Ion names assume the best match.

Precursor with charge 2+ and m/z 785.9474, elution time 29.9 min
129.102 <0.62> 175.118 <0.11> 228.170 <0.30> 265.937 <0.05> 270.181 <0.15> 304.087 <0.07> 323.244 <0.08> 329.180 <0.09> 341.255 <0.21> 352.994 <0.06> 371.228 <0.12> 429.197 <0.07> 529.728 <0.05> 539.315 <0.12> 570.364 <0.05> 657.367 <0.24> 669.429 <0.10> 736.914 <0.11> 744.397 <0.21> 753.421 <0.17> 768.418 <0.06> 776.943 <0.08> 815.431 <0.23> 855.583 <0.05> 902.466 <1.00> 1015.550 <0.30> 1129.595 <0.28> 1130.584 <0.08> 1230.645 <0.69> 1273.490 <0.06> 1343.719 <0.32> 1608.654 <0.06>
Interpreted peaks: 175.118 (y1); 657.367 (y6); 744.397 (y7); 815.431 (y8); 902.466 (y9); 1015.550 (y10); 1129.595 (y11); 1230.645 (y12); 1343.719 (y13); 228.170 (b2); 341.255 (b3); 669.429 (b6); 323.244 (b3-H2O); 539.315 (b5-NH3); 776.943 (prec-H2O(2+)); 329.180 (internal ITN)
Leading candidate: VKITNISASPATNVR (0.99)
Modified residues: none
Chemical formula: C67H119N21O22
Monoisotopic mass: 1569.8839 Da
Mass error: -2.3 ppm
Intensity explained: 70%
Cleavages seen: 9 of 14
Measured neutral mass: 1569.880 Da
Order not shown by the fragments: V1-K2, P10-V14

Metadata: Derived from Maribacter sp. MAR_2009_72. The sample: strain: MAR_2009_72 (DSM 29384); material: cells; medium: HaHa_100V with 0.3 g/L casamino acids; treatment: galactose; dose: 2 g/L; time: harvest at OD600 0.25. Proteolysis was carried out with trypsin. For these measurements the instrument was Q Exactive HF and fragmentation was done by HCD.